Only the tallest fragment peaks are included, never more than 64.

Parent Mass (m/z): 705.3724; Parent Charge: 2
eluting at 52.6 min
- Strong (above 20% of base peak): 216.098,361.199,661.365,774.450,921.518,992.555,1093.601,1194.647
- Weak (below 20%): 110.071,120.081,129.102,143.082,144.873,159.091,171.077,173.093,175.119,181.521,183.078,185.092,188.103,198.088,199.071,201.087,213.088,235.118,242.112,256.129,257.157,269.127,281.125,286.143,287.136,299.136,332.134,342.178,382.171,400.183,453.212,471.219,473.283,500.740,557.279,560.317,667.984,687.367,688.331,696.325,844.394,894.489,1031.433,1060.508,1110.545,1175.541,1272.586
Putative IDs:
- NTTTAFITSGAAVR [99%]
Modified residues: none
Molecular formula: C60H100N18O21
Calculated monoisotopic mass: 1408.7310 Da
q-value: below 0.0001
Protein: Inner membrane complex protein IMC2A (IMC2A, S8G6H2)
Taxon: Toxoplasma gondii
Measured neutral mass: 1408.730 Da
Interpreted peaks:
* 120.081 = Imm-F
* 143.082 = internal-AA
* 173.093 = internal-TA
* 175.119 = y1
* 188.103 = a2
* 198.088 = b2-H2O
* 199.071 = b2-NH3
* 216.098 = b2
* 257.157 = y2-NH3
* 287.136 = internal-SGAA
* 299.136 = b3-H2O
* 400.183 = b4-H2O
* 471.219 = b5-H2O
* 473.283 = y5
* 560.317 = y6
* 661.365 = y7
* 774.450 = y8
* 921.518 = y9
* 992.555 = y10
* 1093.601 = y11
* 1194.647 = y12

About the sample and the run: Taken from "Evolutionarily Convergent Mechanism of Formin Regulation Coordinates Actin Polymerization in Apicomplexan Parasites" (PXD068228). organism=Toxoplasma gondii ME49. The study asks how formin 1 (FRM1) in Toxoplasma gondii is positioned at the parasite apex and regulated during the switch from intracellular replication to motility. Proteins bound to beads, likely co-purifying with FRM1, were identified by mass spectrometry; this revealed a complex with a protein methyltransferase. Sample conditions: strain: ME49; extract: in-gel tryptic digest. The protease used was trypsin. Acquired on Orbitrap Eclipse.